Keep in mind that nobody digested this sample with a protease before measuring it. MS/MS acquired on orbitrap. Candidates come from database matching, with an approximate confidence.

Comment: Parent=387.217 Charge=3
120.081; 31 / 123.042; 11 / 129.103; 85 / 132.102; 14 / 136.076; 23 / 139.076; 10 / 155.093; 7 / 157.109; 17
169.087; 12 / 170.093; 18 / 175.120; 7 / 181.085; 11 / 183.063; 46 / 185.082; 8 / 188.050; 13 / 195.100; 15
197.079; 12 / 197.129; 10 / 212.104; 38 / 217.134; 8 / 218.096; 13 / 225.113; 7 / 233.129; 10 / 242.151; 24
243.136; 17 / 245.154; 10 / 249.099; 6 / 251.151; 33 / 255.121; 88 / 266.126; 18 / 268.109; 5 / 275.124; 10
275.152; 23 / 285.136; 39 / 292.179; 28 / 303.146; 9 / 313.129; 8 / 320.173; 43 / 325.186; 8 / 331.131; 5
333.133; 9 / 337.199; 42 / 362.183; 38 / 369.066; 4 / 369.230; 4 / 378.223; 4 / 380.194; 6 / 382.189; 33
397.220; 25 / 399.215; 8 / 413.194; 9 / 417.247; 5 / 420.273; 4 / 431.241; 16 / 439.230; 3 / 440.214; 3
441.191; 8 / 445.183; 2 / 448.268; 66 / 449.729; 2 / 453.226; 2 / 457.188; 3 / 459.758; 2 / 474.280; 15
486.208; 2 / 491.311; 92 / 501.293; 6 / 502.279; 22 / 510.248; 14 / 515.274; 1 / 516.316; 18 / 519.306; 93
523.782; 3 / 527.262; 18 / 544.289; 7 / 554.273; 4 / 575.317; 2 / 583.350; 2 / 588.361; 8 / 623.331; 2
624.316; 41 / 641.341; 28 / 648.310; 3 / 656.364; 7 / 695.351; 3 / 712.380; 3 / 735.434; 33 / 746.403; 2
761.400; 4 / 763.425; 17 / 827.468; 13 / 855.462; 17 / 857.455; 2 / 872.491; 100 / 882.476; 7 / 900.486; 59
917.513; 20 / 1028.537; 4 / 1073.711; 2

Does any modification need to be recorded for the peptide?
Modifications to report: none.

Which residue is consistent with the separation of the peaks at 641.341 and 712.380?
The step is 71.039; alanine (A) has residue mass 71.037 and matches it.

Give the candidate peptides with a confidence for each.
- RYKAPFHQL	0.99

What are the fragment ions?
imm F 120.08; y(1) 132.10; imm Y 136.08; y(2)-H2O 242.15; y(2)-NH3 243.14; b(4)-H2O++ 251.15; a(2) 292.18; b(2)-NH3 303.15; b(2) 320.17; y(3)-NH3 380.19; PFH internal 382.19; y(3) 397.22; FHQ internal 413.19; a(3) 420.27; b(3)-NH3 431.24; b(3) 448.27; APFH internal 453.23; a(4) 491.31; b(4)-H2O 501.29; PFHQ internal 510.25; b(4) 519.31; y(4)-NH3 527.26; y(4) 544.29; y(5)-NH3 624.32; y(5) 641.34; y(6)-NH3 695.35; y(6) 712.38; a(6) 735.43; b(6)-NH3 746.40; b(6) 763.43; a(7) 872.49; b(7)-H2O 882.48; b(7) 900.49; b(8) 1028.54

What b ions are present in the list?
b2, b3, b4, b6, b7 and b8.

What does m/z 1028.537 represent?
m/z 1028.537: b(8), the first 8 residues (RYKAPFHQ), charge 1+.

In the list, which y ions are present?
y1, y3, y4, y5 and y6.

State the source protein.
SWI/SNF-related matrix-associated actin-dependent regulator of chromatin subfamily A member 5 (SMARCA5, O60264), residues 927 to 935 (shared; other genes: 1).